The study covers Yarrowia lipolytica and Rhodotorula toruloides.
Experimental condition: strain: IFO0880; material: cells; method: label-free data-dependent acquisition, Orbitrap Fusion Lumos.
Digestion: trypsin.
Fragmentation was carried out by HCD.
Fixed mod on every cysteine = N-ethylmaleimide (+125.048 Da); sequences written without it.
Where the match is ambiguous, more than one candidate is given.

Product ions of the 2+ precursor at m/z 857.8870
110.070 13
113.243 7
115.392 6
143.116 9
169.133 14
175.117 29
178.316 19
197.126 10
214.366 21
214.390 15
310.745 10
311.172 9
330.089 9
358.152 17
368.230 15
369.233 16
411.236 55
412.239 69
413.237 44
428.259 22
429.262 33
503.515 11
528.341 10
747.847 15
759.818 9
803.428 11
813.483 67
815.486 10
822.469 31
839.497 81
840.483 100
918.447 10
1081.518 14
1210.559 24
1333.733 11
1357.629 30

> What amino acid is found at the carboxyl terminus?
Arginine (R)

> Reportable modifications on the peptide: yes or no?
No reportable modification.

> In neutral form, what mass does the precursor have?
M = (m/z − 1.00728) × 2 = 1713.759 Da.

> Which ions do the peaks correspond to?
110.070,imm(H)
175.117,y1+
358.152,b3+
747.847,y12++
803.428,y7+
918.447,y8+
1081.518,y9+
1210.559,y10+
1357.629,y11+

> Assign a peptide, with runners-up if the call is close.
YGHFEYDTEGEIVR
How sure: firm, 99%

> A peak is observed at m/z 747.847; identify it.
m/z: 747.847 | Ion: y12++ | Description: the last 12 residues (HFEYDTEGEIVR), charge 2+